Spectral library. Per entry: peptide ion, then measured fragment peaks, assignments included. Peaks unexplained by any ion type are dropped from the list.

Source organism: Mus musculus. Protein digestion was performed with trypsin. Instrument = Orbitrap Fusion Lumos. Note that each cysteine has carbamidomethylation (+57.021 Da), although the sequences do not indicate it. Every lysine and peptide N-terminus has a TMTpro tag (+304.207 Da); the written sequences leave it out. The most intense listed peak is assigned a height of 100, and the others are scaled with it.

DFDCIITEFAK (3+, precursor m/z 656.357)
842.370; 100 <b4>
522.359; 57 <y2>
682.339; 52 <b3>
451.321; 52 <y1>
955.454; 42 <b5>
669.427; 34 <y3>
120.081; 27 <imm. F>
814.375; 24 <a4>
567.311; 19 <b2>
420.243; 18 <b1>
927.459; 16 <a5>
899.518; 14 <y5>
231.096; 10 <int. TE>
197.129; 9 <int. IT-H2O>
798.471; 8 <y4>
203.104; 8 <int. TE-CO>
305.216; 7 <whole tag>
102.055; 5 <imm. E>
1068.531; 4 <b6>
215.139; 4 <int. IT>
780.463; 3 <y4-H2O>
1012.594; 3 <y6>
How sure: firm

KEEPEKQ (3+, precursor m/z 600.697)
805.476; 100 <y4>
498.310; 43 <b3++>
305.216; 42 <whole tag>
579.380; 31 <y2>
995.615; 26 <b3>
369.265; 22 <b1++>
433.788; 21 <b2++>
934.515; 18 <y5>
1063.568; 18 <y6>
611.361; 16 <b5++>
How sure: firm

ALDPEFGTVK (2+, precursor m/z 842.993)
604.368; 100 <b3>
1081.627; 56 <y7>
451.326; 47 <y1>
376.254; 43 <b1>
855.524; 26 <y5>
651.441; 22 <y3>
550.395; 21 <y2>
305.216; 19 <whole tag>
489.343; 18 <b2>
812.447; 16 <b5-H2O>
348.260; 14 <a1>
How sure: firm